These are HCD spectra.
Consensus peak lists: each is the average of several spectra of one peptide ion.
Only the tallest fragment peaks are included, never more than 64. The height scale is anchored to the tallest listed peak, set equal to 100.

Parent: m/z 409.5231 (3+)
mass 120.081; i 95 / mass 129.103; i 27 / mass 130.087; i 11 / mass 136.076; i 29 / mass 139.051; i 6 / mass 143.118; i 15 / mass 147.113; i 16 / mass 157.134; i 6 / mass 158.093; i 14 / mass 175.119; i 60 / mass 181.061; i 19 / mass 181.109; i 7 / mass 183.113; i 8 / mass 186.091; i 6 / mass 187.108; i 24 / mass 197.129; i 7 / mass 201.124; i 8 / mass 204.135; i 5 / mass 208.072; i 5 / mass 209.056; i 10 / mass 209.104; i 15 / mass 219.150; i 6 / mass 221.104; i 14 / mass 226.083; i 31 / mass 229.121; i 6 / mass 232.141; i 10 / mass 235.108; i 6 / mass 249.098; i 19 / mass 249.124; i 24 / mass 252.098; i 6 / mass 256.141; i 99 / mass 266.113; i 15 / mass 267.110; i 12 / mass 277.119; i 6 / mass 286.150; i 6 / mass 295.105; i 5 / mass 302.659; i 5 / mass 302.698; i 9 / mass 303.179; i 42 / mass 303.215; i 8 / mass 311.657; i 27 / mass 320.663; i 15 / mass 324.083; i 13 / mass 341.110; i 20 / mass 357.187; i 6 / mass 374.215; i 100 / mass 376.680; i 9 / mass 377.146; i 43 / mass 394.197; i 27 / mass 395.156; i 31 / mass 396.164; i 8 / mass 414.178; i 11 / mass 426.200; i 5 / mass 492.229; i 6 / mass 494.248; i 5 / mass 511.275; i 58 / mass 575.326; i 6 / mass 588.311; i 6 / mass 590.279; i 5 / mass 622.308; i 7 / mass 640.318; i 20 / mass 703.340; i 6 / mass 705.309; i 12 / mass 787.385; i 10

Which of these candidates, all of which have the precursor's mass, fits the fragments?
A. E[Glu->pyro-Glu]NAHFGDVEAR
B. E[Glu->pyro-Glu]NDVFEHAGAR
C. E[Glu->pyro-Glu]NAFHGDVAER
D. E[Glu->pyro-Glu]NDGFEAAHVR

B (E[Glu->pyro-Glu]NDVFEHAGAR).

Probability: 0.99
Identified fragments: 374.215 [y4]; 256.141 [y5^2]; 120.081 [immonium F]; 175.119 [y1]; 511.275 [y5]; 303.179 [y3]; 226.083 [b2]; 394.197 [y7^2]; 311.657 [y6-H2O^2]; 249.124 [int. FE-CO]; 341.110 [b3]; 640.318 [y6]; 249.098 [int. EH-H2O]; 320.663 [y6^2]; 209.104 [int. HA]; 158.093 [y1-NH3]; 324.083 [b3-NH3]; 267.110 [int. EH]; 414.178 [int. FEH]; 787.385 [y7]; 209.056 [b2-NH3]; 396.164 [int. FEH-H2O]; 181.109 [int. HA-CO]; 622.308 [y6-H2O]; 286.150 [y3-NH3]; 277.119 [int. FE]; 357.187 [y4-NH3]; 208.072 [b2-H2O]; 494.248 [y5-NH3]